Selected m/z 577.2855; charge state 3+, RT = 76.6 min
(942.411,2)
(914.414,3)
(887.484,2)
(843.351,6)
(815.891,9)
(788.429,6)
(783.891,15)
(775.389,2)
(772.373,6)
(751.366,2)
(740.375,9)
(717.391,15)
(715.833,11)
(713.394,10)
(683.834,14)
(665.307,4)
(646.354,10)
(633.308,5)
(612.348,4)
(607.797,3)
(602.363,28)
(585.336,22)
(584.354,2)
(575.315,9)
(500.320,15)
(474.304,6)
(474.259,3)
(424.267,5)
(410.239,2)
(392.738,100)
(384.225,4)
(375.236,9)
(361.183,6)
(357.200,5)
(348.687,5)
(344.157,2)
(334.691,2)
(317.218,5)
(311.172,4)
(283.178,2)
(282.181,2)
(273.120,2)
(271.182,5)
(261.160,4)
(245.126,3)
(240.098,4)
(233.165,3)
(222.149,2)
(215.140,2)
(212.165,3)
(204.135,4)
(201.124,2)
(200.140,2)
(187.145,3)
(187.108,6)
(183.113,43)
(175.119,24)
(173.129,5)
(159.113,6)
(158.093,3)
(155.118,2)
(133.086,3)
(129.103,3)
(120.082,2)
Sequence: VSITDSAM(ox)VAAATLADR and a sodium ion in place of a proton (+21.982 Da), position not fixed by the fragments - good, 90%
Taxon: Mycolicibacterium smegmatis
Observed mass: 1728.835 Da
Fragment annotation:
(942.411,2) = b9
(914.414,3) = ?
(887.484,2) = y9
(843.351,6) = b8
(815.891,9) = y16 2+
(788.429,6) = y8
(783.891,15) = y16-CH4SO 2+
(775.389,2) = ?
(772.373,6) = y15 2+
(751.366,2) = ?
(740.375,9) = y15-CH4SO 2+
(717.391,15) = y7
(715.833,11) = y14 2+
(713.394,10) = ?
(683.834,14) = y14-CH4SO 2+
(665.307,4) = y13 2+
(646.354,10) = y6
(633.308,5) = y13-CH4SO 2+
(612.348,4) = ?
(607.797,3) = ?
(602.363,28) = ?
(585.336,22) = ?
(584.354,2) = ?
(575.315,9) = y5
(500.320,15) = ?
(474.304,6) = ?
(474.259,3) = ?
(424.267,5) = ?
(410.239,2) = ?
(392.738,100) = ?
(384.225,4) = ?
(375.236,9) = ?
(361.183,6) = y3
(357.200,5) = ?
(348.687,5) = ?
(344.157,2) = y3-NH3
(334.691,2) = ?
(317.218,5) = ?
(311.172,4) = ?
(283.178,2) = ?
(282.181,2) = b3-H2O
(273.120,2) = y2-NH3
(271.182,5) = ?
(261.160,4) = ?
(245.126,3) = ?
(240.098,4) = ?
(233.165,3) = ?
(222.149,2) = ?
(215.140,2) = ?
(212.165,3) = ?
(204.135,4) = ?
(201.124,2) = ?
(200.140,2) = ?
(187.145,3) = ?
(187.108,6) = b2
(183.113,43) = ?
(175.119,24) = y1
(173.129,5) = ?
(159.113,6) = a2
(158.093,3) = y1-NH3
(155.118,2) = ?
(133.086,3) = ?
(129.103,3) = ?
(120.082,2) = ?

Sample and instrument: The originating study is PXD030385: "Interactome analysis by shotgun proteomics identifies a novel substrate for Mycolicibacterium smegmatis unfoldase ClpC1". Sample origin: Mycolicibacterium smegmatis MC2 155. Sample details: strain: MC2155; treatment: anti-FLAG co-immunoprecipitation. Cleavage enzyme: trypsin. The data come from Q Exactive.